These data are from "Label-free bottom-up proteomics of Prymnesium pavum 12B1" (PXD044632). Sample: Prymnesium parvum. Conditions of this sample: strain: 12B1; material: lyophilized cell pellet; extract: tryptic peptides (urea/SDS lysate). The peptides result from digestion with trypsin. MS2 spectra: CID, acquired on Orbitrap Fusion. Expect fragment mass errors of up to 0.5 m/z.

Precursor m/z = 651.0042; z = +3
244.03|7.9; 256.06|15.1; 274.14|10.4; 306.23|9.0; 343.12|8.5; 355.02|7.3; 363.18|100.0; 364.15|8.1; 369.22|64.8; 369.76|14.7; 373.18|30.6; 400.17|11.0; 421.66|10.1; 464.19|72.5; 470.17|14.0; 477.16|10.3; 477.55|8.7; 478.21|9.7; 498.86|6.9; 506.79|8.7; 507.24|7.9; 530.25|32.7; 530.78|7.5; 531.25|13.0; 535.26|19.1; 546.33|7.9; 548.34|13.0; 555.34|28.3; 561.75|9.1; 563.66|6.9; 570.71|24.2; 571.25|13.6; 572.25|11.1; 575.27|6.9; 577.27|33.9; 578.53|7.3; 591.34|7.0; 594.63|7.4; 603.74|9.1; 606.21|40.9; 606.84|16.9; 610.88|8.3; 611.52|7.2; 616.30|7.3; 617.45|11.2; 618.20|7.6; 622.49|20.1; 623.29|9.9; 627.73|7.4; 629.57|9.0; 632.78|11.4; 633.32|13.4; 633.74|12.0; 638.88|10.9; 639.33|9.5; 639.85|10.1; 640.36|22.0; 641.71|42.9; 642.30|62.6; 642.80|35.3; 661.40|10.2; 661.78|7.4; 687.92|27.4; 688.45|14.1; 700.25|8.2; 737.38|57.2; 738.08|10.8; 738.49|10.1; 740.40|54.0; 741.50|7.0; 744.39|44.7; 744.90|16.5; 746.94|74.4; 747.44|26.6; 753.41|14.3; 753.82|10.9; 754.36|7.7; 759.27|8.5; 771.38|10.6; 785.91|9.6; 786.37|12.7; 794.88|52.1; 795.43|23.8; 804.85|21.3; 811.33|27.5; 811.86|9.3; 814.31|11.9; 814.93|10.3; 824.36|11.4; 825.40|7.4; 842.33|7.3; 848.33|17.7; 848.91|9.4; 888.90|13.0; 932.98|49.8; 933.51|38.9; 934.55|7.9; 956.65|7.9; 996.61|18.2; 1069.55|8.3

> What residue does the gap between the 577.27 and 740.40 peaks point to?
Between the peaks lies a gap of 163.13, matching tyrosine (Y), for which the residue mass is 163.06.

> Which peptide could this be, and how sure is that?
1) AALSGTAAQALGGAAYLTGMR (99%)

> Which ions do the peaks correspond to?
mz,ion
256.06,b3+
306.23,y2+
343.12,b4+
363.18,y3+
364.15,y3+ M+1
400.17,b5+
421.66,b10++
464.19,y4+
498.86,y10++
506.79,b12++
535.26,b13++
546.33,y11-H2O++
555.34,y11++
570.71,b14++
577.27,y5+
606.21,b15++
687.92,b16++
740.40,y6+
741.50,y6+ M+1
744.39,b17++
771.38,b9+
794.88,b18++
804.85,y17++
811.33,y7+
824.36,b10-H2O+
842.33,b10+
848.33,y18++
888.90,b20++
1069.55,b13+

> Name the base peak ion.
m/z 363.18 is identified as y3+, representing the last 3 residues (GMR), charge 1+.

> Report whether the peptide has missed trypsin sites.
No, none.

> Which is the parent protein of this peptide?
Uncharacterized protein (AB1Y20_004808, A0AB34J090), residues 130 to 150.